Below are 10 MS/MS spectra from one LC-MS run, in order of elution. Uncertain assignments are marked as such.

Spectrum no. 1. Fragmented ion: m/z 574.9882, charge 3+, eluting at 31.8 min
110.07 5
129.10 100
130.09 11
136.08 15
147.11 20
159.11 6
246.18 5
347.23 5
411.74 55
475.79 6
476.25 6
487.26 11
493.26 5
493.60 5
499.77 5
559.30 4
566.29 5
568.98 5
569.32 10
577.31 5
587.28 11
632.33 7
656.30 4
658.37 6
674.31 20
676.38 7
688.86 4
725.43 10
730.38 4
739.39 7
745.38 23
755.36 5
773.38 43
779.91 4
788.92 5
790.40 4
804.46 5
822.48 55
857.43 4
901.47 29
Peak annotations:
- y1 +K, 147.11
- y2 +V, 246.18
- y3 +T, 347.23
- y7, 725.43
- y8 +P, 822.48
- y8^2+, 411.74
- y9^2+ +K, 475.79
- b5, 587.28
- b6 +S, 674.31
- b7 +V, 773.38
- b8 +K, 901.47
- b9^2+ +P, 499.77
- b12^2+ +GAH, 632.33
- b13^2+ +L, 688.86
- b14^2+ +T, 739.39
- b15^2+ +V, 788.92
- y1-H2O, 129.10
- y1-NH3, 130.09
- b6-H2O, 656.30
- b7-H2O, 755.36
- b14-H2O^2+, 730.38
- b15-H2O^2+, 779.91
- a2, 159.11
- a7, 745.38
- p-H2O^3+, 568.98
- p-NH3^3+, 569.32
- int PGAHLT, 577.31
- imm H, 110.07
Possible identities:
1. VSREDSVKPGAHLTVK	99%
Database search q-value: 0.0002
Source protein: Heterogeneous nuclear ribonucleoprotein A3 (HNRNPA3, P51991)
Neutral mass: 1721.943 Da
Peptide ends: one end was not made by the enzyme
Order taken from the database: V1-D5, G10-H12

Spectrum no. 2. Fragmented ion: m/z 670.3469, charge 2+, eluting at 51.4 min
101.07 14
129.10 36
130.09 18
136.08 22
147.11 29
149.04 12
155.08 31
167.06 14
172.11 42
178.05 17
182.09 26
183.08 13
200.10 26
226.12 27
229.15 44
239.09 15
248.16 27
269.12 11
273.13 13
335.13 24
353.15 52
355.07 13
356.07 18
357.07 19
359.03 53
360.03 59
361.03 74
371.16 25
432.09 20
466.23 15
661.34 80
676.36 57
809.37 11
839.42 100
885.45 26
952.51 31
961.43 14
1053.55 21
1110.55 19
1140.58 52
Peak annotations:
- y1 +K, 147.11
- y2 +T, 248.16
- y6, 676.36
- y7 +Y, 839.42
- y8 +L, 952.51
- y9 +T, 1053.55
- y10 +S, 1140.58
- b2 +QA, 200.10
- y1-H2O, 129.10
- y1-NH3, 130.09
- b2-H2O, 182.09
- b2-NH3, 183.08
- b3-H2O, 269.12
- b4-NH3, 371.16
- b9-H2O, 961.43
- a1, 101.07
- a2, 172.11
- p-H2O^2+, 661.34
- imm Y, 136.08
Possible identities:
1. QASTLYSNNITK	99%
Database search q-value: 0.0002
Source protein: NAD(P) transhydrogenase, mitochondrial (NNT, Q13423)
Neutral mass: 1338.679 Da
Peptide ends: one end was not made by the enzyme
Order taken from the database: Q1-A2, S7-I10

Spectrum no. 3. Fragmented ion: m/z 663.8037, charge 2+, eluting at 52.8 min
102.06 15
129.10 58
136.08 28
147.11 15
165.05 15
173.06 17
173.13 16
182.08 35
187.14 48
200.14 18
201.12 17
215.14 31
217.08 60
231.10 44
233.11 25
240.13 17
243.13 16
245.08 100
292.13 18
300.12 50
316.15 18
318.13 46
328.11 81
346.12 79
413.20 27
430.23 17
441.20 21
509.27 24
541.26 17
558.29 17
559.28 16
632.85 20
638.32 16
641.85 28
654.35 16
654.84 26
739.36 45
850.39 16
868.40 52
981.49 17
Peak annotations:
- y1 +Y, 182.08
- y4 +KAQ, 509.27
- y5 +E, 638.32
- y6 +T, 739.36
- y7 +E, 868.40
- y8 +L, 981.49
- b2 +DE, 245.08
- b3 +T, 346.12
- y2-H2O, 292.13
- y7-H2O, 850.39
- b3-H2O, 328.11
- b4-H2O, 441.20
- a2, 217.08
- a3, 318.13
- int TL-CO, 187.14
- int KA, 200.14
- int TL, 215.14
- int ET, 231.10
- int LE, 243.13
- int TEKA, 430.23
- imm E, 102.06
- imm Y, 136.08
Possible identities:
1. DETLETEKAQY	99%
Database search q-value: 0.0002
Source protein: Alpha-centractin (ACTR1A, P61163)
Neutral mass: 1325.593 Da
Peptide ends: one end was not made by the enzyme
Order taken from the database: D1-E2, K8-Q10

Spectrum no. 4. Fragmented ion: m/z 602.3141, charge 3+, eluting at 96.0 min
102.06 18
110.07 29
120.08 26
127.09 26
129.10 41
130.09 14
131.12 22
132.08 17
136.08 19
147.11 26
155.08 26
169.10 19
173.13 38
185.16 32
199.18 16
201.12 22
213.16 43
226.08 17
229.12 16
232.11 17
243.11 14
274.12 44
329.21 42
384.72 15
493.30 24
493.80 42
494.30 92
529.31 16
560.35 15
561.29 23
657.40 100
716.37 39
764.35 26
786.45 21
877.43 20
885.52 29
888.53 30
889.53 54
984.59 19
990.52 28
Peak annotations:
- y1 +K, 147.11
- y13^2+, 716.37
- b2 +LC[Carbamidomethyl], 274.12
- y1-H2O, 129.10
- y1-NH3, 130.09
Possible identities:
1. LC[Carbamidomethyl]VPAMNVNDSVTKQK picked at isotope +1	60%
Neutral mass: 1803.920 Da (M+1 peak)

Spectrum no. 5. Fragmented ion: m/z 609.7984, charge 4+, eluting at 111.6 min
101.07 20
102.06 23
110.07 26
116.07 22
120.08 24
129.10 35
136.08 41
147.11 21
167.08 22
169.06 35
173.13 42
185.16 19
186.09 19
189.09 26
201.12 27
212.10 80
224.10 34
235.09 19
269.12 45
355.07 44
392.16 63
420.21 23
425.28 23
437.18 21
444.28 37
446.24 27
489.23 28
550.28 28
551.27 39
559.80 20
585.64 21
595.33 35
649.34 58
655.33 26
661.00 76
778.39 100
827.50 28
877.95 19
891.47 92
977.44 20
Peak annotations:
- y1 +K, 147.11
- y4 +C[Carbamidomethyl]RS, 550.28
- y5 +V, 649.34
- y6 +E, 778.39
- y7 +L, 891.47
- y7^2+, 446.24
- y9^2+ +NI, 559.80
- y15^2+, 877.95
- y15^3+, 585.64
- y17^3+ +PE, 661.00
- y1-H2O, 129.10
- b2-H2O, 169.06
- b5-H2O, 437.18
- a1, 102.06
- int AN, 186.09
- int PN, 212.10
- int GPN, 269.12
- imm H, 110.07
Possible identities:
1. EGGPNPEHNSNLANILEVC[Carbamidomethyl]RSK picked at isotope +1	90%
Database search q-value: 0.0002
Source protein: Translational activator of cytochrome c oxidase 1 (TACO1, Q9BSH4)
Neutral mass: 2435.164 Da (M+1 peak)
Order taken from the database: E1-N5, P6-E7, H8-A13, N14-I15, C19-S21

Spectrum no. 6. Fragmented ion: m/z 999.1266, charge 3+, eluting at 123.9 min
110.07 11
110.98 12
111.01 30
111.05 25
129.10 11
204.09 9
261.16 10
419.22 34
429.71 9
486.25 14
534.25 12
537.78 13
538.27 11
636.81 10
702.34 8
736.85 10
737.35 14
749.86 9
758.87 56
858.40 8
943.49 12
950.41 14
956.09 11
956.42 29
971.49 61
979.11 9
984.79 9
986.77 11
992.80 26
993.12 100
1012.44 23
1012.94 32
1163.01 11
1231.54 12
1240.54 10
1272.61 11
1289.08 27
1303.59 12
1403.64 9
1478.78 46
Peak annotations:
- y3 +GGK, 261.16
- y5 +GT, 419.22
- y10^2+, 537.78
- y13 +GGD, 1303.59
- y19^2+, 1012.44
- b7, 858.40
- b7^2+, 429.71
- b8 +I, 971.49
- b8^2+, 486.25
- b11 +PGF, 1272.61
- b11^2+, 636.81
- b12^2+ +M, 702.34
- b20^2+, 1163.01
- b21^2+ +H, 1231.54
- y1-H2O, 129.10
- a8, 943.49
- p-H2O^3+, 992.80
- p-NH3^3+, 993.12
- imm H, 110.07
Possible identities:
1. GSC[Carbamidomethyl]FHRIIPGFMC[Carbamidomethyl]QGGDFTRHNGTGGK picked at isotope +1	80%
2. GSC[Carbamidomethyl]FHRIIPGFMC[Carbamidomethyl]QGGDFTRHN[Deamidated]GTGGK	5%
The 1 Da shift has two readings: isotope or deamidation.
Source protein: Peptidyl-prolyl cis-trans isomerase A (PPIA, P62937)
Neutral mass: 2994.358 Da (M+1 peak)

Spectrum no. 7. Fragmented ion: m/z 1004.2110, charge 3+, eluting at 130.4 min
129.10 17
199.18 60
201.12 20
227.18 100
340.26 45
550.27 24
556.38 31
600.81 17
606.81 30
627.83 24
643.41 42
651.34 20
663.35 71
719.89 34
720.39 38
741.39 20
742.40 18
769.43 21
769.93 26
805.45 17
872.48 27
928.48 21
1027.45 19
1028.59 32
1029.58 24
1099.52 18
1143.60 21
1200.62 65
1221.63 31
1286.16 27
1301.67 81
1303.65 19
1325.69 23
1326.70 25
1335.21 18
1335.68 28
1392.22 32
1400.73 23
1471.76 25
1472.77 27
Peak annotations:
- y5, 556.38
- y6 +S, 643.41
- y8 +ND, 872.48
- y11 +DGV, 1143.60
- y12 +G, 1200.62
- y12^2+, 600.81
- y13 +T, 1301.67
- y13^2+, 651.34
- y14 +V, 1400.73
- y15 +A, 1471.76
- y26^2+, 1335.21
- b2 +LI, 227.18
- b3 +I, 340.26
- b11^2+, 627.83
- b12 +A, 1325.69
- b12^2+, 663.35
- b13^2+ +I, 719.89
- b14^2+ +V, 769.43
- y1-H2O, 129.10
- a2, 199.18
- int VT, 201.12
- b13^2+ iso1, 720.39
- b14^2+ iso1, 769.93
- b12 iso1, 1326.70
- y15 iso1, 1472.77
Possible identities:
1. LIIVEGC[Carbamidomethyl]QRQGAIVAVTGDGVNDSPALKK picked at isotope +2	95%
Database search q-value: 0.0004
Neutral mass: 3009.611 Da (M+2 peak)
Order taken from the database: V4-G11, D19-V21, N22-D23, P25-K29

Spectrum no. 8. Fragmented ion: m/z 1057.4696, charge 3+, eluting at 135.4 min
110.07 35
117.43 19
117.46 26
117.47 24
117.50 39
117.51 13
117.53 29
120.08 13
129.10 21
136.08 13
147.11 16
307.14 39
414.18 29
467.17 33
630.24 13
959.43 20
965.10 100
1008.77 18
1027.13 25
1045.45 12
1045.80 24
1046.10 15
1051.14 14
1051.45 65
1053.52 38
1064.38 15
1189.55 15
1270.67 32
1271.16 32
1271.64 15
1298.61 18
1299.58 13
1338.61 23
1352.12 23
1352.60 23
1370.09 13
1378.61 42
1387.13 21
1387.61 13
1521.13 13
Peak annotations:
- y1 +K, 147.11
- y2 +C[Carbamidomethyl], 307.14
- y3 +C[Carbamidomethyl], 467.17
- y4 +Y, 630.24
- y16^2+, 1053.52
- y20^2+, 1298.61
- y21^2+ +C[Carbamidomethyl], 1378.61
- y22^3+ +H, 965.10
- b3 +FEH, 414.18
- b8, 1064.38
- b21^2+, 1352.12
- y1-H2O, 129.10
- y21-NH3^2+, 1370.09
- p-H2O^3+, 1051.14
- p-NH3^3+, 1051.45
- imm H, 110.07
- imm F, 120.08
- imm Y, 136.08
Possible identities:
1. FEHC[Carbamidomethyl]NFNDVTTRLRENELTYYC[Carbamidomethyl]C[Carbamidomethyl]K picked at isotope +1	90%
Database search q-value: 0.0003
Source protein: CD59 glycoprotein (CD59, P13987)
Neutral mass: 3169.387 Da (M+1 peak)
Order taken from the database: F1-E2, N5-D8, V9-Y20

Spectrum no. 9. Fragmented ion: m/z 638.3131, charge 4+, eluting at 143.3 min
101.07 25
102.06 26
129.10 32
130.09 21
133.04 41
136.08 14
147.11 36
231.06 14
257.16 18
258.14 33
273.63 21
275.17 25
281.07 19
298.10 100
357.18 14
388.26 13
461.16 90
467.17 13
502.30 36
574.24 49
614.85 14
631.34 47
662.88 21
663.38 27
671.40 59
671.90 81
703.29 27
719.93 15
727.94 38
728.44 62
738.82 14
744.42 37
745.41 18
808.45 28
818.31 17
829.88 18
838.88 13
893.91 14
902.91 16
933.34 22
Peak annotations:
- y1 +K, 147.11
- y2 +Q, 275.17
- y3 +L, 388.26
- y4 +N, 502.30
- y5 +E, 631.34
- y6 +L, 744.42
- y10^2+, 614.85
- y11^2+ +L, 671.40
- y12^2+ +L, 727.94
- b2 +C[Carbamidomethyl]H, 298.10
- b3 +Y, 461.16
- b4 +I, 574.24
- b5 +E, 703.29
- b6 +D, 818.31
- b7 +D, 933.34
- b7^2+, 467.17
- y1-H2O, 129.10
- y1-NH3, 130.09
- y2-H2O, 257.16
- y2-NH3, 258.14
- y11-NH3^2+, 662.88
- a1, 133.04
- int DD, 231.06
- int LEN, 357.18
- imm Q, 101.07
- imm E, 102.06
- imm Y, 136.08
- y11-NH3^2+ iso1, 663.38
- y11^2+ iso1, 671.90
- y12^2+ iso1, 728.44
Possible identities:
1. C[Carbamidomethyl]HYIEDDC[Carbamidomethyl]LLRLSQLENLQK picked at isotope +3	99%
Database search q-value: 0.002
Source protein: ATP synthase subunit s, mitochondrial (DMAC2L, Q99766)
Neutral mass: 2549.223 Da (M+3 peak)
Order taken from the database: C1-H2, R11-Q14

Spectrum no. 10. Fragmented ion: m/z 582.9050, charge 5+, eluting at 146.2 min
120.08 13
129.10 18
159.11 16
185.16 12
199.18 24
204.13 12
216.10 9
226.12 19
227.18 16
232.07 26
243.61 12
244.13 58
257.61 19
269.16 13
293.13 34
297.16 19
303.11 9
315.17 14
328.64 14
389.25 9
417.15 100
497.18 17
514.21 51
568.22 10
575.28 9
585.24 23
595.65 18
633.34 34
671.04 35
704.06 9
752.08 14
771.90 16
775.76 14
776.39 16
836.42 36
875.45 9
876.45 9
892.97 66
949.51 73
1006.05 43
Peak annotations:
- y2 +GK, 204.13
- y4 +GK, 389.25
- y8, 875.45
- y13^2+, 771.90
- y14^2+ +E, 836.42
- y15^2+ +L, 892.97
- y15^3+, 595.65
- y16^3+ +L, 633.34
- y17^2+ +I, 1006.05
- y17^3+, 671.04
- y18^3+ +V, 704.06
- y20^3+ +GS, 752.08
- y21^3+ +A, 775.76
- b2 +AC[Carbamidomethyl], 232.07
- b3 +A, 303.11
- b4 +N, 417.15
- b5 +P, 514.21
- b6 +A, 585.24
- b18^2+, 949.51
- y1-H2O, 129.10
- y6-H2O^2+, 315.17
- b5-NH3, 497.18
- b6-NH3, 568.22
- int IL-CO, 199.18
- int AGS, 216.10
- int GSV-H2O, 226.12
- int IL, 227.18
- int GSV, 244.13
- int PAAG, 297.16
- imm F, 120.08
- y8 iso1, 876.45
Possible identities:
1. AC[Carbamidomethyl]ANPAAGSVILLENLRFHVEEEGKGK picked at isotope +1	99%
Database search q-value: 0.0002
Source protein: Phosphoglycerate kinase 1 (PGK1, P00558)
Neutral mass: 2909.489 Da (M+1 peak)
Order taken from the database: A1-C2, G8-S9, N15-F18, V20-E23, G24-K25, G26-K27

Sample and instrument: Species of origin: Homo sapiens. Recorded for this sample: material: brain; extract: sarkosyl-insoluble fraction; method: label-free LC-MS/MS, Q Exactive Plus. The sample was digested using trypsin. These are HCD spectra.